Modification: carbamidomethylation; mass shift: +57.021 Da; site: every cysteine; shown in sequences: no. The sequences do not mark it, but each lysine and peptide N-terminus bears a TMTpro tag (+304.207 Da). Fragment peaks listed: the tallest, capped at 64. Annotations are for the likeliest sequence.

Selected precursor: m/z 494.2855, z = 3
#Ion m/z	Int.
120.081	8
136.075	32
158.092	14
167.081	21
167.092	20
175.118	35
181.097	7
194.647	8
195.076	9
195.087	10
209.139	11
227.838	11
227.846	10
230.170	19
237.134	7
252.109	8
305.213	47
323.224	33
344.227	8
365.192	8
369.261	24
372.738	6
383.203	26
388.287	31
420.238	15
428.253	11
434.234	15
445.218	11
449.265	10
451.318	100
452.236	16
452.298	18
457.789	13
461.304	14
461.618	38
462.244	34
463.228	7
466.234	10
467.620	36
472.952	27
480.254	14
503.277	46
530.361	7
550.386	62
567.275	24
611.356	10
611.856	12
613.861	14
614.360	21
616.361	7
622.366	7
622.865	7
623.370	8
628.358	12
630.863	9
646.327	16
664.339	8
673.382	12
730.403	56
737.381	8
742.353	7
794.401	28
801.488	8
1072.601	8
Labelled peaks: 252.11: internal GGH; 305.21: whole tag; 344.23: y3^2; 365.19: internal LGGH; 372.74: y4^2; 451.32: y1; 457.79: y6^2; 466.23: b6^2; 472.95: prec-64^3; 503.28: b2-64; 550.39: y2; 567.28: b2; 616.36: b3-64; 673.38: b4-64; 730.40: b5-64; 737.38: b4; 794.40: b5; 801.49: y5
Interpretation: M(ox)DLGGHVK, probability 0.99
Modified residues: oxidation on M1 | Monoisotopic mass: 1479.8365 Da | Bonds covered: 6 of 7 | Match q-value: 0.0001 | Residues the ladder does not order: M1-D2

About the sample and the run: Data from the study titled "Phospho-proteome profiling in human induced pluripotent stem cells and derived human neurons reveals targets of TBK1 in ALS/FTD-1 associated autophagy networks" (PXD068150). Sample from Homo sapiens. The sample: method: TMTpro 18-plex, Orbitrap HCD MS2. The proteins were cleaved with trypsin. MS2 fragmentation method: HCD.